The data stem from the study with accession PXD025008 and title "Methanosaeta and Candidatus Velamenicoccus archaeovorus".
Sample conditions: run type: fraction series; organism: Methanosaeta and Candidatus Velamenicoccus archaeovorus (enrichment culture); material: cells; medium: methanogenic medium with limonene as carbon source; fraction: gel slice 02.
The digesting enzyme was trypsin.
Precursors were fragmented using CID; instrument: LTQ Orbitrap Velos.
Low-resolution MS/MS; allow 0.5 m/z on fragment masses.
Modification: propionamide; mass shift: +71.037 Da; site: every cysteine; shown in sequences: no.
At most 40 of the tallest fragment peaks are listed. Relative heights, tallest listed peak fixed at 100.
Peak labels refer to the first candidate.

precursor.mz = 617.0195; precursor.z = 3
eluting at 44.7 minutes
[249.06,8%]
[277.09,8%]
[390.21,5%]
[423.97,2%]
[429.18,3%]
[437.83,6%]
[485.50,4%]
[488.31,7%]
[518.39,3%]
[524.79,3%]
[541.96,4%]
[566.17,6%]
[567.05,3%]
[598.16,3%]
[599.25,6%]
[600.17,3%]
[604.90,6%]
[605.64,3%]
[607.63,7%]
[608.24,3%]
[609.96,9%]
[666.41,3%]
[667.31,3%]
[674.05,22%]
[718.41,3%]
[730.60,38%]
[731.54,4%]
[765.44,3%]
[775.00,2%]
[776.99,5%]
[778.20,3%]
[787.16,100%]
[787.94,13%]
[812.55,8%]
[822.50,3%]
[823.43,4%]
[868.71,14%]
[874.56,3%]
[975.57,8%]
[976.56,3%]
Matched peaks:
765.44 y7+
975.57 y9+
488.31 y9++
609.96 y11++
674.05 y12++
730.60 y13++
787.16 y14++
868.71 y15++
277.09 b2+
390.21 b3+
718.41 b6+
874.56 b7+
249.06 a2+
976.56 y9+ isotope
Likeliest peptide: IYILQSRPITTISSEK
Confidence: 99%
PTMs: none
Formula: C83H141N21O26
Monoisotopic mass: 1848.0357 Da
Matched intensity: 67%
Backbone bonds with an ion: 8 of 15
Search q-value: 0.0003
Precursor neutral mass: 1848.037 Da